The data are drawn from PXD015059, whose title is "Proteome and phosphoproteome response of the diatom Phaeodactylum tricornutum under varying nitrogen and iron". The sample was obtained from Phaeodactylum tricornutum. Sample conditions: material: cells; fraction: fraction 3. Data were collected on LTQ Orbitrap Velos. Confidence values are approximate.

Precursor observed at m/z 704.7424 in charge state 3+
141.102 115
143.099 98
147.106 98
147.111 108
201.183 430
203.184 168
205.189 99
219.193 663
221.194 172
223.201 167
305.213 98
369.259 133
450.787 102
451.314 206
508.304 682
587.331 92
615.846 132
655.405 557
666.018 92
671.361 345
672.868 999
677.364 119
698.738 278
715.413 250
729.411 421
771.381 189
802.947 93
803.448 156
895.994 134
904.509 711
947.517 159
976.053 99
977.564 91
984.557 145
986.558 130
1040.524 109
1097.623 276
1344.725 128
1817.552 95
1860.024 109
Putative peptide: [iTRAQ8plex]-K[iTRAQ8plex]YDGTGNIFGK[iTRAQ8plex]
Estimated confidence: 99%
Modifications: an iTRAQ 8-plex tag on the N-terminus, an iTRAQ 8-plex tag on K1 and an iTRAQ 8-plex tag on K11
Chemical formula: C75[13C]21H154N23[15N]3O26
Calculated monoisotopic mass: 2111.2143 Da
Mass error: -4.2 ppm
Stretches of unproven order: G4-T5
Fragment annotation: 672.868: b7++, 508.304: b3++, 655.405: y3, 729.411: b8++, 698.738: precursor-H2O+++, 1097.623: y8, 451.314: y1, 803.448: b9++ iso1, 369.259: b1++, 615.846: b6++, 1344.725: b7, 450.787: b2++, 305.213: cleaved tag, 802.947: b9++, 587.331: b5++